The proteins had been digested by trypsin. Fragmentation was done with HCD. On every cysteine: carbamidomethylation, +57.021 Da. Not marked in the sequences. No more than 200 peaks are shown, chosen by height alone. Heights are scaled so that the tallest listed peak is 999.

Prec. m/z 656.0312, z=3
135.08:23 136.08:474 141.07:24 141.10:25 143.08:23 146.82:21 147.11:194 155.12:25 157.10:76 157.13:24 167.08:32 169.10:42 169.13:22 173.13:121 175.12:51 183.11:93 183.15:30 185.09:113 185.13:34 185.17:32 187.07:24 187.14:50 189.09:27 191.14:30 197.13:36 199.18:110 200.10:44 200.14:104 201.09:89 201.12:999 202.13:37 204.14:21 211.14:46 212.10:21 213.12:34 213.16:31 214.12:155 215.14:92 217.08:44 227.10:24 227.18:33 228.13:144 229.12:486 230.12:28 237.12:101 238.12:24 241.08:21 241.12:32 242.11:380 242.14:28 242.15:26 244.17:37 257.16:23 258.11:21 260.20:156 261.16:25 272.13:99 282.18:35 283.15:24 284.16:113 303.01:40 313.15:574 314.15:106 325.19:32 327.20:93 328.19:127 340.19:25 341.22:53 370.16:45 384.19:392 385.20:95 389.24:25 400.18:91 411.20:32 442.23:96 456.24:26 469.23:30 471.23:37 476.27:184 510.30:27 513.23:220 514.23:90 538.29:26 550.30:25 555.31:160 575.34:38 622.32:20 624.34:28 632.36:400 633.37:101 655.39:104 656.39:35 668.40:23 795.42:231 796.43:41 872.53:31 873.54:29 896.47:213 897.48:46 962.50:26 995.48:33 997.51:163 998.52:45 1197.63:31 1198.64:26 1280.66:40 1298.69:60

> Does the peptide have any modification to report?
No, none to report.

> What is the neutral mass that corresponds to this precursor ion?
1965.072 Da = 3 × (m/z − 1.00728).

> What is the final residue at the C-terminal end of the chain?
Lysine [K].

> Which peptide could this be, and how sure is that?
DLVNLITSLTTYGVSELK (secure, 99%)

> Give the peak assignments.
147.11 is y(1), 260.20 is y(2), 389.24 is y(3), 476.27 is y(4), 575.34 is y(5), 632.36 is y(6), 795.42 is y(7), 896.47 is y(8), 997.51 is y(9), 1197.63 is y(11), 1298.69 is y(12), 229.12 is b(2), 328.19 is b(3), 442.23 is b(4), 555.31 is b(5), 668.40 is b(6), 1280.66 is y(12)-H2O, 538.29 is b(5)-NH3, 201.12 is a(2), 157.10 is internal GV, 185.17 is internal LV-CO, 187.14 is internal IT-CO, 189.09 is internal TS, 197.13 is internal IT-H2O, 199.18 is internal LI-CO, 200.14 is internal NL-CO, 213.16 is internal LV, 214.12 is internal VN, 215.14 is internal IT, 217.08 is internal SE, 227.18 is internal LI, 228.13 is internal NL, 327.20 is internal LVN, 341.22 is internal NLI, 136.08 is imm. Y, 202.13 is a(2) M+1, 230.12 is b(2) M+1, 633.37 is y(6) M+1, 796.43 is y(7) M+1, 897.48 is y(8) M+1, 998.52 is y(9) M+1, 1198.64 is y(11) M+1

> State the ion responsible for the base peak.
m/z 201.12 corresponds to a(2), i.e. the first 2 residues (DL), charge 1+, minus CO.